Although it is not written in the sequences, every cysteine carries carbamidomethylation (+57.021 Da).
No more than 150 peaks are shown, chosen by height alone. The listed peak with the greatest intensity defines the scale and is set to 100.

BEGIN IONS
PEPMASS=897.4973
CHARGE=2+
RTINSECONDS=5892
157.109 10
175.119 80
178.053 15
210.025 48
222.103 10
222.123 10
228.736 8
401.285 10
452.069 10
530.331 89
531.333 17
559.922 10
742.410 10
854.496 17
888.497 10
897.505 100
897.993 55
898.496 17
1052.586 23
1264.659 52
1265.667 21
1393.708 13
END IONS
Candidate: RAQVLTNAPTPDELLR (prob. 0.90)
Formula: C77H132N24O25; Monoisotopic mass: 1792.9795 Da; Mass error: +0.3 ppm; Backbone bonds with an ion: 4 of 15; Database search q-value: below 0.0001; From protein: Uncharacterized protein (LtaPh_3026500, A0A640KMQ3); Measured neutral mass: 1792.980 Da; Order taken from the database: R1-T10, P11-D12
Labelled peaks:
* 530.331 = y4
* 175.119 = y1
* 1264.659 = b12
* 1052.586 = b10
* 1265.667 = b12+i
* 531.333 = y4+i
* 1393.708 = b13
* 888.497 = p-H2O^2
* 401.285 = y3
* 157.109 = y1-H2O
* 742.410 = y6

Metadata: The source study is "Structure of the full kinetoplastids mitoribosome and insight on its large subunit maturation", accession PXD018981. The study covers Leishmania tarentolae and Trypanosoma cruzi cruzi. Enzymatic digestion was performed using trypsin. Setup: Q Exactive, HCD.